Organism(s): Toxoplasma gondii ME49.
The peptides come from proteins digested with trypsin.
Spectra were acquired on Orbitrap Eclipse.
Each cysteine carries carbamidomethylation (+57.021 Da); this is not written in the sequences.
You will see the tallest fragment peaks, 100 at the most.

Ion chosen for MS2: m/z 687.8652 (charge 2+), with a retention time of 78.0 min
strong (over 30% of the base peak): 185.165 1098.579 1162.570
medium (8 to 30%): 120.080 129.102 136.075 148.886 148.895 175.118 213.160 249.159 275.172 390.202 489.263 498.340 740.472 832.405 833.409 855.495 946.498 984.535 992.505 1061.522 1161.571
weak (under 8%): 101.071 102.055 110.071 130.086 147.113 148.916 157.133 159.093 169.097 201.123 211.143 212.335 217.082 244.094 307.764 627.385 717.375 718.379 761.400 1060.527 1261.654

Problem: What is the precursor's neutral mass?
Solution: Using (m/z − 1.00728) × 2, the mass is 1373.716 Da.

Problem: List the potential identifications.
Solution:
1) LYNEDLEPLLR 0.99

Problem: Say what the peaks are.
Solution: 102.055: immonium E; 136.075: immonium Y; 175.118: y1; 249.159: a2; 498.340: y4; 627.385: y5; 740.472: y6; 855.495: y7; 984.535: y8; 1098.579: y9; 1261.654: y10
Probably co-isolated: VITDLDDIVDGAK [z=2] - 147.113: y1; 213.160: b2; 275.172: y3; 390.202: y4; 717.375: y7; 832.405: y8; 1161.571: y11